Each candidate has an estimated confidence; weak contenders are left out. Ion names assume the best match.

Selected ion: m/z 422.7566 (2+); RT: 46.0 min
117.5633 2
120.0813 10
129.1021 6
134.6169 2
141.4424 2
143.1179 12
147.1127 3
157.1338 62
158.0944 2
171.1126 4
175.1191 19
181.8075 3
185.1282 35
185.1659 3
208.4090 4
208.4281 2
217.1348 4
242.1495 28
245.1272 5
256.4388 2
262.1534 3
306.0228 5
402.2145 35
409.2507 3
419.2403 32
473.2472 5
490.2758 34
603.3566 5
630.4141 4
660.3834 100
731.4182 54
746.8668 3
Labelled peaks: y1 175.1191, y3 419.2403, y4 490.2758, y5 603.3566, y6 660.3834, y7 731.4182, b2 185.1282, b3 242.1495, y1-NH3 158.0944, y3-NH3 402.2145, y4-NH3 473.2472, a2 157.1338, GL-CO internal 143.1179, GL internal 171.1126, PF-CO internal 217.1348, PF internal 245.1272, imm. F 120.0813
Call: LAGLAPFR
Probability correct: 99%
Other possibilities: none
Modifications: none | Calculated mass: 843.4967 Da | Precursor error: +2.3 ppm | Bond coverage: 6 of 7 | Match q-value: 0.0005 | Neutral mass: 843.499 Da

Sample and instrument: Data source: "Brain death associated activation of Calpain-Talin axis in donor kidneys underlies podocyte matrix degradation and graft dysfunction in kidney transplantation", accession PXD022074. The material is from Homo sapiens. Conditions of this sample: run type: fraction series; material: kidney cortex biopsy, pooled; fraction: gel slice 08. Protein digestion was performed with trypsin. Tandem mass spectra were obtained on Q Exactive HF.